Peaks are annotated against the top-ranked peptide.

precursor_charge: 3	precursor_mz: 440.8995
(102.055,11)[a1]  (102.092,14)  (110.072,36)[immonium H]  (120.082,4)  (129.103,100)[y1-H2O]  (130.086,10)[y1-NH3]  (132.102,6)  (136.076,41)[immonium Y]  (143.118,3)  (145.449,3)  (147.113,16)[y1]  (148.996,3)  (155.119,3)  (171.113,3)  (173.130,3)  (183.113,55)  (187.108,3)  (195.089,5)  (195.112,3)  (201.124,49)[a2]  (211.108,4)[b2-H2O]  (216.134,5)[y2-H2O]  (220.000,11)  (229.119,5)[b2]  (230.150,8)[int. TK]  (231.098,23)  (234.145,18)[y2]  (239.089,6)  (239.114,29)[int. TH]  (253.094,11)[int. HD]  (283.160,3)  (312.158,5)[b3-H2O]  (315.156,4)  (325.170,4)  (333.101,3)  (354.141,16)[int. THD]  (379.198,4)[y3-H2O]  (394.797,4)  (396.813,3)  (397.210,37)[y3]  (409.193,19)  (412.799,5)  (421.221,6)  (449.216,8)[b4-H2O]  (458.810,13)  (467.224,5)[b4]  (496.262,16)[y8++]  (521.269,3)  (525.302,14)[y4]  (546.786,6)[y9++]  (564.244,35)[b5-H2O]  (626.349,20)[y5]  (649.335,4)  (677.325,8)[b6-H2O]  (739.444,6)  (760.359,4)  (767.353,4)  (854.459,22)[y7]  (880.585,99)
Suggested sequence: EVTHDITKYSK - very high
Theoretical neutral mass: 1319.6721 Da | Error: +3.4 ppm | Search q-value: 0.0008

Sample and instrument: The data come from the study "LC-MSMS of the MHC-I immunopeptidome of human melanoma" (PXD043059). Organism(s): Homo sapiens. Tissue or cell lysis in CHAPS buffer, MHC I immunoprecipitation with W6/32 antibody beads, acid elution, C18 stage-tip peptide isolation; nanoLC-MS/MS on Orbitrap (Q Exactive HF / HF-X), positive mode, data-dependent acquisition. Experimental condition: extract: MHC class I immunoprecipitated peptides. The samples were not digested with a protease.